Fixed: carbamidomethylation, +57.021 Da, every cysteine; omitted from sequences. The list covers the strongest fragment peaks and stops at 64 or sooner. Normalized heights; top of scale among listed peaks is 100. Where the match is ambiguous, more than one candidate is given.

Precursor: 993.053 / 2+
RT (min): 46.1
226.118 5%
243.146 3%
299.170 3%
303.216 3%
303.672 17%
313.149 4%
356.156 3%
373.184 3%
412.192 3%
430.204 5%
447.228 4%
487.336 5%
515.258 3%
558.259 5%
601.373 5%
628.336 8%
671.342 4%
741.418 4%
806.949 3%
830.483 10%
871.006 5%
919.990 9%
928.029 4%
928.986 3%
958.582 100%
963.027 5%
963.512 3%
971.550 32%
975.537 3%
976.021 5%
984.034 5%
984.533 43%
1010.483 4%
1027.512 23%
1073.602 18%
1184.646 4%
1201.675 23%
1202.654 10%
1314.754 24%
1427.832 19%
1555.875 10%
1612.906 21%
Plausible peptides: {"(carb)-SNKGQLLQDPFLNALRK": "85%", "something else": "15%"}
Mods: carbamylation on the N-terminus
Monoisotopic mass: 1984.0854 Da
Backbone bonds with an ion: 13 of 16
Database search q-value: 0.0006
Observed mass: 1984.091 Da
Order taken from the database: P10-L12, A14-L15
Marked peaks: 303.216 -> y2, 487.336 -> y4, 601.373 -> y5, 958.582 -> y8, 1073.602 -> y9, 1201.675 -> y10, 1314.754 -> y11, 1427.832 -> y12, 1555.875 -> y13, 1612.906 -> y14, 806.949 -> y14^2+, 871.006 -> y15^2+, 928.029 -> y16^2+, 373.184 -> b3, 430.204 -> b4, 558.259 -> b5, 671.342 -> b6, 1027.512 -> b9, 919.990 -> b16^2+, 1184.646 -> y10-17, 356.156 -> b3-17, 412.192 -> b4-18, 1010.483 -> b9-17, 984.034 -> precursor-18^2+, 984.533 -> precursor-17^2+, 243.146 -> internal NK, 299.170 -> internal GQL

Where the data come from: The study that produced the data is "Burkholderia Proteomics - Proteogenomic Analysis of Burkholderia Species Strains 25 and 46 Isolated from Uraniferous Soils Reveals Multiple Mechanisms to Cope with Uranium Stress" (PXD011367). Source organism: Burkholderia sp. H5.7(2011). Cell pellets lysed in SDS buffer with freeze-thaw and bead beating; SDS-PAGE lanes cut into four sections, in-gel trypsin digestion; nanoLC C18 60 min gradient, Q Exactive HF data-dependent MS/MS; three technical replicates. Experimental condition: strain: SRS-46; genome: SAMN08567954; material: cells; treatment: untreated (no uranium); dose: 0 µM uranium; time: 1 day; medium: 4 M medium with 0.04% yeast extract. Protein digestion was performed with trypsin.